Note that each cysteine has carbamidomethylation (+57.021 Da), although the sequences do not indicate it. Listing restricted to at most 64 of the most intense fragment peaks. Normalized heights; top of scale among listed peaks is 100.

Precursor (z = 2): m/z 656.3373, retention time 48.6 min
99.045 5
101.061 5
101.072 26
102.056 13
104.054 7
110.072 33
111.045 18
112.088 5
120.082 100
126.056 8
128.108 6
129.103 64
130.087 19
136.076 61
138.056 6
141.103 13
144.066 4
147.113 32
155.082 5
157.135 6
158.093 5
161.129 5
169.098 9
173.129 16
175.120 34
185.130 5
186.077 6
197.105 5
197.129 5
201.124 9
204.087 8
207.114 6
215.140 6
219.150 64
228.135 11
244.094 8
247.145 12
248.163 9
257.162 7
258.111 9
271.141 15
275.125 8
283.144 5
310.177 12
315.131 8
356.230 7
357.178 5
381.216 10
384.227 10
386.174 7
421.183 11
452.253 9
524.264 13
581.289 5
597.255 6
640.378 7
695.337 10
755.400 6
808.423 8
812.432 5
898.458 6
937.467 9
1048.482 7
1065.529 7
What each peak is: {"imm Q": 101.072, "imm E": 102.056, "imm F": 120.082, "y(1)-H2O": 129.103, "y(1)-NH3": 130.087, "imm Y": 136.076, "y(1)": 147.113, "a(2)": 219.150, "internal-VQ": 228.135, "internal-NE": 244.094, "b(2)": 247.145, "internal-QE": 258.111, "y(2)": 310.177, "internal-NEA": 315.131, "internal-VQE": 357.178, "y(3)": 381.216, "y(4)": 452.253, "y(9)-H2O++": 524.264, "y(5)": 581.289, "y(6)": 695.337, "y(7)": 808.423, "y(8)": 937.467, "y(9)": 1065.529}
Peptide matches:
- FVQELNEAAYK: 0.99
Modifications: none; Mass error: +7.1 ppm; Backbone bonds with an ion: 9 of 10; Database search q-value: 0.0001; From protein: DUF1858 domain-containing protein (KsCSTR_40870, Q1Q7J5); Position in protein: 60-70

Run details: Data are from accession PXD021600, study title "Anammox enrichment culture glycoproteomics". Species listed for the study: Candidatus Kuenenia stuttgartensis and Candidatus Brocadia sapporoensis. The sample: material: enrichment culture biomass. Protease used: trypsin. The peptide ions were fragmented by HCD; the mass spectrometer was Q Exactive.